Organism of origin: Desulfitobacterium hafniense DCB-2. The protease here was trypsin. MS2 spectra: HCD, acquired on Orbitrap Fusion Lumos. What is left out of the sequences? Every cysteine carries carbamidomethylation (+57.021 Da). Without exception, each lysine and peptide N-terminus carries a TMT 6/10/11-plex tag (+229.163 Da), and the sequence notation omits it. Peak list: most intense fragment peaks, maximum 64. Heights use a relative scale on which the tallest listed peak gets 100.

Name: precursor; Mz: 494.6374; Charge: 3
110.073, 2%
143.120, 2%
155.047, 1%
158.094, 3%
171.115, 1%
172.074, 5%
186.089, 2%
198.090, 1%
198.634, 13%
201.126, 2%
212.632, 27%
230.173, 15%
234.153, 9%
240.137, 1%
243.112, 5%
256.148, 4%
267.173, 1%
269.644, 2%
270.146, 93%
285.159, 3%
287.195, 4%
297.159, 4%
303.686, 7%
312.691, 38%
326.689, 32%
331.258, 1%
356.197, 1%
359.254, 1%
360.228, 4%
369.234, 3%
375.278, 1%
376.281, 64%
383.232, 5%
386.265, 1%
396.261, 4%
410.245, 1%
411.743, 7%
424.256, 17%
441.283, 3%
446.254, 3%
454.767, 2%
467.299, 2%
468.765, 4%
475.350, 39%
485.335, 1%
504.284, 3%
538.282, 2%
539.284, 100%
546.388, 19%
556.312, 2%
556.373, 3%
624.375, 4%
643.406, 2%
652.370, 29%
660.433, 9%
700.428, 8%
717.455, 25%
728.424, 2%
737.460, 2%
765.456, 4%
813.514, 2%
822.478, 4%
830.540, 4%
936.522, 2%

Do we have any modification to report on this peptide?
No, none.

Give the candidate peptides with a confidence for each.
GHDLLGNAVK (99%)

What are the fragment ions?
539.284 = b3; 270.146 = b3^2; 376.281 = y1; 475.350 = y2; 326.689 = b4^2; 652.370 = b4; 212.632 = b2^2; 717.455 = y5; 546.388 = y3; 424.256 = b2; 230.173 = tag ion; 660.433 = y4; 700.428 = y5-NH3; 411.743 = b6^2; 172.074 = internal-GN; 243.112 = internal-GNA; 383.232 = b5^2; 765.456 = b5; 396.261 = a2; 468.765 = b7^2; 822.478 = b6; 287.195 = b1; 830.540 = y6; 624.375 = a4; 285.159 = internal-LGN; 158.094 = internal-NA-CO; 504.284 = b8^2; 643.406 = y4-NH3; 813.514 = y6-NH3; 186.089 = internal-NA; 143.120 = internal-LG-CO; 737.460 = a5; 110.073 = imm. H; 936.522 = b7; 359.254 = y1-NH3; 171.115 = internal-LG; 356.197 = internal-LGNA

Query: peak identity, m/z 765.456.
The peak at m/z 765.456 is b5: the first 5 residues (GHDLL), charge 1+.

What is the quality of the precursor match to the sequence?
Since the calculated m/z is 494.6329, the error works out to +9.2 ppm.

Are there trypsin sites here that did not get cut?
None were missed.